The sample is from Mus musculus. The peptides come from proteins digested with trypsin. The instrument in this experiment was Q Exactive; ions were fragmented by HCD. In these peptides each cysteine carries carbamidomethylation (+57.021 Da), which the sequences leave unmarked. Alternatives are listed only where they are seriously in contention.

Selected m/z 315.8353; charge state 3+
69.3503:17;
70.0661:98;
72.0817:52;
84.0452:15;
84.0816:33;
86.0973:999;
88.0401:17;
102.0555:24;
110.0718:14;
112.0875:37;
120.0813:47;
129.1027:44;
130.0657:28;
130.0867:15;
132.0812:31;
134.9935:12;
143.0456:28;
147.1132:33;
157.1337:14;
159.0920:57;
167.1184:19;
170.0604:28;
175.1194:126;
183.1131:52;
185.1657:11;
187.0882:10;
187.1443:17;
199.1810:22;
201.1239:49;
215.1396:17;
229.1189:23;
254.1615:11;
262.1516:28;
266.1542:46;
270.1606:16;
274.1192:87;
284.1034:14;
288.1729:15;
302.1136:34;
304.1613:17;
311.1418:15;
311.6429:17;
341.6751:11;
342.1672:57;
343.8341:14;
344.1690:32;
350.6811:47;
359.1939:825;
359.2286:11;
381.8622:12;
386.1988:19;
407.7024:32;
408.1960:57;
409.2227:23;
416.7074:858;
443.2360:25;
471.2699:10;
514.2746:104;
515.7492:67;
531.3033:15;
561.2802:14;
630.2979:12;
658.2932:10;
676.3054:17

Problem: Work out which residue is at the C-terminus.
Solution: R = arginine.

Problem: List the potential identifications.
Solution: LDWARER [99%]

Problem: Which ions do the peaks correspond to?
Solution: 86.10 L/I immonium, 416.71 y6++, 359.19 y5++, 175.12 y1, 514.27 y4-NH3, 274.12 int(DW-CO), 159.09 W immonium, 408.20 y6-NH3++, 201.12 a2, 350.68 y5-NH3++, 266.15 y4++, 112.09 R-NH3 immonium, 302.11 int(DW), 407.70 y6-H2O++, 443.24 y3-NH3, 102.06 E immonium, 229.12 b2, 88.04 D immonium, 304.16 y2, 531.30 y4, 84.05 E-H2O immonium

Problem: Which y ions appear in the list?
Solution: y1, y2, y4, y5 and y6.

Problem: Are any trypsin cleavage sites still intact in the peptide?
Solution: Total missed: 1 (after R5).

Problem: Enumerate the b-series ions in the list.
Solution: b2.

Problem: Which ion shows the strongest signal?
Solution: Assignment for m/z 86.0973: L/I immonium, i.e. the immonium ion of leucine or isoleucine.